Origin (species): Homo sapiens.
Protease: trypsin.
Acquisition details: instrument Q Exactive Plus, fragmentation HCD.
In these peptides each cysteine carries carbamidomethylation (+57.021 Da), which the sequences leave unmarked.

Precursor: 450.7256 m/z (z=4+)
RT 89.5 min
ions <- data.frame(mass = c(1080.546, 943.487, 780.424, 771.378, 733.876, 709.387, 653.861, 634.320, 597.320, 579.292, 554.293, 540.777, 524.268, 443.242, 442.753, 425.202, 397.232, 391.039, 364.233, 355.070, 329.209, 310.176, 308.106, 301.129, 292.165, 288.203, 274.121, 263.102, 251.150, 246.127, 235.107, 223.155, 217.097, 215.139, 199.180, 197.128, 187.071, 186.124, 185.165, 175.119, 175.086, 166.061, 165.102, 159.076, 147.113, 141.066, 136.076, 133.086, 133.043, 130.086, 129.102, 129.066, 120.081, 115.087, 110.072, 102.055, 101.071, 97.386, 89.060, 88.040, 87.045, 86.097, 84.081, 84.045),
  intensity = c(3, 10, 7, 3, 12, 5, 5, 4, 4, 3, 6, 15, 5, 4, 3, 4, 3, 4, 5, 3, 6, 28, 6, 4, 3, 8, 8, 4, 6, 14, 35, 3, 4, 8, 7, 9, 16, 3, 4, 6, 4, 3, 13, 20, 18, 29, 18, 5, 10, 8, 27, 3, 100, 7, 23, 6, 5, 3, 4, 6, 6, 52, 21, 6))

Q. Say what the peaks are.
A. y1 147.11, y2 310.18, y3 425.20, y4 524.27, y6 709.39, y7 780.42, y8 943.49, y9 1080.55, y9++ 540.78, y10++ 597.32, y11++ 653.86, y12++ 733.88, b2 187.07, y1-H2O 129.10, y1-NH3 130.09, y2-H2O 292.17, a2 159.08, AG-CO internal 101.07, AG internal 129.07, GK internal 186.12, IH-CO internal 223.16, YA internal 235.11, CI-CO internal 246.13, IH internal 251.15, DF internal 263.10, CI internal 274.12, HY internal 301.13, FC internal 308.11, IIH internal 364.23, Imm-K-NH3 84.08, Imm-L/I 86.10, Imm-D 88.04, Imm-H 110.07, Imm-F 120.08, Imm-C(cam) 133.04, Imm-Y 136.08

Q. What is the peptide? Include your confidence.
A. {"ADFCIIHYAGKVDYK": "99%"}

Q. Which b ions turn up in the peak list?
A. b2.